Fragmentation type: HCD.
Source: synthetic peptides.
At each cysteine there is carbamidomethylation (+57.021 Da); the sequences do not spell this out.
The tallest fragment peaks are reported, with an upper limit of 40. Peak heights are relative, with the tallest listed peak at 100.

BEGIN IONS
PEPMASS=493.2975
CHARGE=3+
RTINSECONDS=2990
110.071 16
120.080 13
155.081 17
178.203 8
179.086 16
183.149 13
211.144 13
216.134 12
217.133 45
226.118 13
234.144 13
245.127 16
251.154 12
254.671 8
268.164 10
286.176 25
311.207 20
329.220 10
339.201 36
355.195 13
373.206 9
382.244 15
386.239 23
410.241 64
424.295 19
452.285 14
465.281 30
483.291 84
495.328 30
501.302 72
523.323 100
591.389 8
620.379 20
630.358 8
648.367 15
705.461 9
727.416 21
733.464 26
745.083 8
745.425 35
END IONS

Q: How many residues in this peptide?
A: 15 residues long.

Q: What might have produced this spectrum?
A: LPAGLAPLPFPGLSK (almost certain)

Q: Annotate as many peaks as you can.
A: y2 = 234.144, y5 = 501.302, y5++ = 251.154, y6 = 648.367, y7 = 745.425, b2 = 211.144, b4 = 339.201, b5 = 452.285, b6 = 523.323, b7 = 620.379, b8 = 733.464, y2-H2O = 216.134, y3-H2O = 329.220, y4-H2O = 386.239, y5-H2O = 483.291, y6-H2O = 630.358, y7-H2O = 727.416, a2 = 183.149, a4 = 311.207, a6 = 495.328, a8 = 705.461, int(PG) = 155.081, int(PF-CO) = 217.133, int(PAG) = 226.118, int(PF) = 245.127, int(PGL) = 268.164, int(PGLS) = 355.195, int(PAGLA) = 410.241, immonium F = 120.080